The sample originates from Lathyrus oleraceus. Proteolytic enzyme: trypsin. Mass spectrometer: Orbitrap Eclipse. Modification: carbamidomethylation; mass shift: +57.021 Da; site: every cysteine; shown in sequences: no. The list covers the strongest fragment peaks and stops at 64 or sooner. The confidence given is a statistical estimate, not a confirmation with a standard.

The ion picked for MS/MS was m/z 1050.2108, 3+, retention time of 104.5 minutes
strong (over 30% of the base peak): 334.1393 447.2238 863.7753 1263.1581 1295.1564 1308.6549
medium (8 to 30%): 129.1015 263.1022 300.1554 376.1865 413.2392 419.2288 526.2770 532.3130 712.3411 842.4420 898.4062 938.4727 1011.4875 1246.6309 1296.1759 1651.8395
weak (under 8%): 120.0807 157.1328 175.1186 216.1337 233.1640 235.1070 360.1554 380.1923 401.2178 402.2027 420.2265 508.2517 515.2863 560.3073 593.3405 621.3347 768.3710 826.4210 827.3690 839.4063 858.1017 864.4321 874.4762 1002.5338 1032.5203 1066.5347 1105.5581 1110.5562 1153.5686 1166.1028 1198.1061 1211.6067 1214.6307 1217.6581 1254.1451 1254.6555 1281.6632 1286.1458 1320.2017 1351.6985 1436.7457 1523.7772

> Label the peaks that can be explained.
175.12  y1 +R
526.28  y4 +GFF
712.34  y6 +AD
827.37  y7 +D
898.41  y8 +A
1011.49  y9 +L
1110.56  y10 +V
1211.61  y11 +T
1308.65  y12 +P
1436.75  y13 +K
1523.78  y14 +S
1651.84  y16 +GA
826.42  y16++
1105.56  y22++
1198.11  y24++ +GQ
1246.63  y25++ +P
1295.16  y26++ +P
1351.70  y27++ +L
263.10  b2 +FD
334.14  b3 +A
447.22  b4 +I
560.31  b5 +L
1254.66  b26++
1166.10  y24-CH4SO++
1214.63  y25-CH4SO++
1263.16  y26-CH4SO++
1286.15  y26-H2O++
235.11  a2
419.23  a4
532.31  a5
216.13  internal SK
300.16  internal DAI
380.19  internal PPGQ
413.24  internal DAIL
508.25  internal PPGQGA
120.08  imm(F)

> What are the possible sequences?
FDAILPPGQGAIM(+15.99)AVGASKPTVLADADGFFR
Reliability: near certain, 99%